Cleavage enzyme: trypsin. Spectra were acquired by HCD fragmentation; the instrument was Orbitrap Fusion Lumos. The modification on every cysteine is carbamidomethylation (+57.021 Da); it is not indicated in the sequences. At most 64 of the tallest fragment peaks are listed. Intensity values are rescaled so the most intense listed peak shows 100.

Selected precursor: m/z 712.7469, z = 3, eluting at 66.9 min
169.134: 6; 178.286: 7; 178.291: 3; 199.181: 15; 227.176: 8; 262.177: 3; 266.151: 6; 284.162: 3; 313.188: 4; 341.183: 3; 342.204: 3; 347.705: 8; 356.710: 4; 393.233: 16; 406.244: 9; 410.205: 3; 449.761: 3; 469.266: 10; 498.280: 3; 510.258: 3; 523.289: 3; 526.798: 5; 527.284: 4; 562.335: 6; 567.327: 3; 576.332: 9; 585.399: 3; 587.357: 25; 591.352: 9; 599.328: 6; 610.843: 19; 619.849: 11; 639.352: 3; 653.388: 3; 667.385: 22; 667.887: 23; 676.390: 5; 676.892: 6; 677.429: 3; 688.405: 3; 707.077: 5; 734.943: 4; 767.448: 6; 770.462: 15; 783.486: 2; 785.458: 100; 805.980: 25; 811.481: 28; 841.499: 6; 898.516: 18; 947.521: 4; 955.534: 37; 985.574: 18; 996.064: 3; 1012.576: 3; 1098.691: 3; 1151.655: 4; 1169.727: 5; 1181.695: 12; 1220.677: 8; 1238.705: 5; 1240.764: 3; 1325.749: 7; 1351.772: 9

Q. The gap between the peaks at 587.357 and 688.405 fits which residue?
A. A difference of 101.048 is observed; it matches threonine (T), residue mass 101.048.

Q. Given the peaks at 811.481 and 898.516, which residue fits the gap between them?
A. It works out to 87.035, which fits serine (S) (residue mass 87.032).

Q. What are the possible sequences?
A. RGANVTLVSGPVSLPTPPFVK (prob. 99%)

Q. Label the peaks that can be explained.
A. 266.151 int. PVS-H2O; 284.162 int. PVS; 341.183 int. VSGP; 347.705 b7-H2O²⁺; 356.710 b7²⁺; 393.233 y7²⁺; 406.244 b8²⁺; 449.761 b9²⁺; 469.266 b10-H2O²⁺; 498.280 b5; 526.798 b11²⁺; 567.327 b12-H2O²⁺; 576.332 b12²⁺; 587.357 y5; 591.352 y11²⁺; 599.328 b6; 610.843 b13-H2O²⁺; 619.849 b13²⁺; 639.352 int. PTPPFV; 667.385 b14-H2O²⁺; 667.887 b14-H2O²⁺ 13C; 676.390 b14²⁺; 676.892 b14²⁺ 13C; 688.405 y6; 707.077 precursor-NH3³⁺; 767.448 y7-H2O; 783.486 a8; 785.458 y7; 811.481 b8; 898.516 b9; 955.534 b10; 985.574 y9; 1151.655 b12; 1181.695 y11; 1220.677 b13-H2O; 1325.749 y13; 1351.772 b14

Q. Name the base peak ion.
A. For m/z 785.458, the assignment is y7: the last 7 residues (PTPPFVK), charge 1+.

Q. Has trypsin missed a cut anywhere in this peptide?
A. 1 in total, after R1.